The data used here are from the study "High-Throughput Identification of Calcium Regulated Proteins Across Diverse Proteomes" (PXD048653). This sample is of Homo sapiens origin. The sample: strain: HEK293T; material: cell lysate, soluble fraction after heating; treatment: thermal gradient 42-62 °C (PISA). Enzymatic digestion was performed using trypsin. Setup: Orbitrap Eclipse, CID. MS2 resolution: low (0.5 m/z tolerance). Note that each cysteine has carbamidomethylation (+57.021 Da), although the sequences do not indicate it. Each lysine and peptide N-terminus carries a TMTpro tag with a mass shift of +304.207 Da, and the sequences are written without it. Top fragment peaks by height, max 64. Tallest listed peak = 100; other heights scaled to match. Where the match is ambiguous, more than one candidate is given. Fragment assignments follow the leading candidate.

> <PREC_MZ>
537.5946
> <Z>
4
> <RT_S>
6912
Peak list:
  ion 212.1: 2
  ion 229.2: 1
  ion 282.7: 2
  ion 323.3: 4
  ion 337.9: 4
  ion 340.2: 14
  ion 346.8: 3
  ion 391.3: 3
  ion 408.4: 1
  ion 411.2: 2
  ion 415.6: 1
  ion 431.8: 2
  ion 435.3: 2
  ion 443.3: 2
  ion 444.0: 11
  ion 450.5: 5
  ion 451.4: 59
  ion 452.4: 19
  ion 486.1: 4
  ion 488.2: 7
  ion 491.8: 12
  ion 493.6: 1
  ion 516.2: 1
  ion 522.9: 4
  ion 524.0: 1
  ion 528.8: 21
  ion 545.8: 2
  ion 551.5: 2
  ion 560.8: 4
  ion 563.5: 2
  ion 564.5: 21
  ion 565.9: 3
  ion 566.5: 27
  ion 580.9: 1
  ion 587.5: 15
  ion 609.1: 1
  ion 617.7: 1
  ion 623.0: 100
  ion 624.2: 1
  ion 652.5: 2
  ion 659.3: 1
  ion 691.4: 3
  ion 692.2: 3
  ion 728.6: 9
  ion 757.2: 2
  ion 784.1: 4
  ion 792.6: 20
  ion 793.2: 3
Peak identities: 451.4 y1 +K; 564.5 y2 +L; 346.8 y3++ +Q; 652.5 b3 +PLH; 623.0 b9++; 728.6 b11++ +PN; 792.6 b12++ +Q; 452.4 y1 13C
Possible identities: {"PLHPLLVVAPNQLK": "99%"}
Calculated mass: 2146.3487 Da | Error: +0.3 ppm | Intensity explained: 56% | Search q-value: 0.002 | Protein: Zinc phosphodiesterase ELAC protein 2 (ELAC2, Q9BQ52) | Location: 572-585 | Neutral mass: 2146.349 Da